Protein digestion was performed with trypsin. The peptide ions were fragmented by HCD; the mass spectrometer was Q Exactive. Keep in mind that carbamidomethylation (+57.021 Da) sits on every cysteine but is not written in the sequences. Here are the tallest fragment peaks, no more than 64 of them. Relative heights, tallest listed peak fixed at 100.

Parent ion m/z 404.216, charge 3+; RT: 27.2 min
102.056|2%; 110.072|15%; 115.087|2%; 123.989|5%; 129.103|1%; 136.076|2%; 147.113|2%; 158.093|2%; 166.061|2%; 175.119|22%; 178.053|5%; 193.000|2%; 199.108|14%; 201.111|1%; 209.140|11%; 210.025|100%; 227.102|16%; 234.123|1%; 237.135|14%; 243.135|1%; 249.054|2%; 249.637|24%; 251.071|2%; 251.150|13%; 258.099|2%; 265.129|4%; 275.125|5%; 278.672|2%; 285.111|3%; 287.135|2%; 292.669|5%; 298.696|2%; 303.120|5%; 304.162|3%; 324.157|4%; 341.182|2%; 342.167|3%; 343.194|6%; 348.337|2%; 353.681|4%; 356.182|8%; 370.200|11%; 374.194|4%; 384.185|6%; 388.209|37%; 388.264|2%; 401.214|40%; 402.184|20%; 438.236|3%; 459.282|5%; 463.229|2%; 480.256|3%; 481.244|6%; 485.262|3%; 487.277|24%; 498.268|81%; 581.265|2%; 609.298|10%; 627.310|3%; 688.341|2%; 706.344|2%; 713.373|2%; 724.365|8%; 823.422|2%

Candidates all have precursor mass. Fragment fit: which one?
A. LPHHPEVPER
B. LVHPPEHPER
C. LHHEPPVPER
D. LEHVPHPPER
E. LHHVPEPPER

LHHVPEPPER (E). Series b and y, matched ions: 7 for A, 4 for B, 8 for C, 8 for D and 13 for E.

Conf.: 99%
Assigned peaks:
  102.056 imm(E)
  110.072 imm(H)
  158.093 y1-NH3
  175.119 y1
  199.108 int. PE-CO
  201.111 y3 2+
  209.140 int. HV-CO
  227.102 int. PE
  237.135 int. HV
  249.637 y4 2+
  251.150 b2
  275.125 int. HH
  287.135 y2-NH3
  292.669 b5 2+
  304.162 y2
  324.157 int. PEP
  353.681 y6-H2O 2+
  370.200 b3-H2O
  374.194 int. HHV
  384.185 y3-NH3
  388.209 b3
  401.214 y3
  459.282 a4
  463.229 int. HVPE
  480.256 y4-H2O
  481.244 y4-NH3
  487.277 b4
  498.268 y4
  609.298 y5-H2O
  627.310 y5
  713.373 b6
  724.365 y6